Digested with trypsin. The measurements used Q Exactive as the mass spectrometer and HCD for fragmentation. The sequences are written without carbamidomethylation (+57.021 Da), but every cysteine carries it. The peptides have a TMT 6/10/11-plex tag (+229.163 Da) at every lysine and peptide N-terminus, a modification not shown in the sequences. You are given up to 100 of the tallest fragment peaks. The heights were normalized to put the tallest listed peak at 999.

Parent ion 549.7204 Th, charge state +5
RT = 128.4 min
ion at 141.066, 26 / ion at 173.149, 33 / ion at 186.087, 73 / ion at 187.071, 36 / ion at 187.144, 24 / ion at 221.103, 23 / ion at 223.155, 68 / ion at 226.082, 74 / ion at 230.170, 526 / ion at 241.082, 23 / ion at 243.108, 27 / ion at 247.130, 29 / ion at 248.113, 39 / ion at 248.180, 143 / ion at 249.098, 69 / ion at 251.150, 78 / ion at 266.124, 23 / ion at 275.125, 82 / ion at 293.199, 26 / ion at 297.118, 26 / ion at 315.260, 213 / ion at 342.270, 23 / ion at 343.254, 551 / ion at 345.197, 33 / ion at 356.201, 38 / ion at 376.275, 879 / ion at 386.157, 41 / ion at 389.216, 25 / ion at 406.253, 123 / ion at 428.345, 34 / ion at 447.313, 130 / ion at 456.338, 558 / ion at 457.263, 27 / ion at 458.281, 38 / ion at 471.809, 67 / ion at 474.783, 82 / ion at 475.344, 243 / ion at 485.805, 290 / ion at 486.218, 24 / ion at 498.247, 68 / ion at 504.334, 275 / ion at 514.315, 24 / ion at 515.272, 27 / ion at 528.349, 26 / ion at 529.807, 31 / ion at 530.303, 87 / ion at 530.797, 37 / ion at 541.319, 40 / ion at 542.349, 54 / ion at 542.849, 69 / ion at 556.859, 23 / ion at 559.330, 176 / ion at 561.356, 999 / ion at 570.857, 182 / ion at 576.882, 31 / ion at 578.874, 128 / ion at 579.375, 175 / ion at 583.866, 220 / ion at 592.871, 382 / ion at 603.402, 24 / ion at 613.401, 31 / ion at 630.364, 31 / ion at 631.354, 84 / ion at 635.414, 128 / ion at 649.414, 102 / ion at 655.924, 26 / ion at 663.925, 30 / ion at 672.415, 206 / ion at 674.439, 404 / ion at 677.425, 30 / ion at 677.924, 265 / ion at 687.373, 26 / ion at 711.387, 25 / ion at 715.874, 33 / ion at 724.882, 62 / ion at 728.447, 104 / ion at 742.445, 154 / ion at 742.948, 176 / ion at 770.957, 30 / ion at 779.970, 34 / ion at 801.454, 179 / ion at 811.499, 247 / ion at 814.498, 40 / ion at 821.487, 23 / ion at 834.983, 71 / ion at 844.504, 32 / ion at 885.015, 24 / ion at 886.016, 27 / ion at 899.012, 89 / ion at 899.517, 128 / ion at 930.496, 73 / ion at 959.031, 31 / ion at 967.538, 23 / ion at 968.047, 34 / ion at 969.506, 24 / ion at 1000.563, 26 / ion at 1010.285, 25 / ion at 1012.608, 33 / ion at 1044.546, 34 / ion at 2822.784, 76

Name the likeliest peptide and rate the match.
IIPFNRLTIGEGQQHHLGGAK
Confidence: very high, 99%

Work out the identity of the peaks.
GQ internal (186.09), GE internal (187.07), HL-28 internal (223.16), tag ion (230.17), HH-28 internal (247.13), HL internal (251.15), QH internal (266.12), HH internal (275.13), a1 (315.26), b1 (343.25), y1 (376.28), y6^2 (406.25), a2 (428.35), y2 (447.31), b2 (456.34), y7^2 (474.78), b6^2 (485.81), y3 (504.33), PFNR internal (515.27), y8-17^2 (530.30), b7^2 (542.35), b7^2 iso1 (542.85), y4 (561.36), b8-18^2 (583.87), b8^2 (592.87), y10^2 (631.35), b9^2 (649.41), y5 (674.44), b10^2 (677.92), y12-17^2 (715.87), b11^2 (742.45), b11^2 iso1 (742.95), b12^2 (770.96), y20^3 (801.45), y6 (811.50), b5 (814.50), b13^2 (834.98), b14^2 (899.01), b14^2 iso1 (899.52), b15-17^2 (959.03), b15^2 (967.54), b15^2 iso1 (968.05)

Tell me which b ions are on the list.
b1, b2, b5, b6, b7, b8, b9, b10, b11, b12, b13, b14 and b15.

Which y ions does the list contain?
y1, y2, y3, y4, y5, y6, y7, y10 and y20.

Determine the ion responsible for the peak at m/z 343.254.
It is b1 at m/z 343.254: the first residue (I), charge 1+.

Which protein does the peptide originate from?
Fibrinogen gamma chain (FGG, P02679), residues 412 to 432.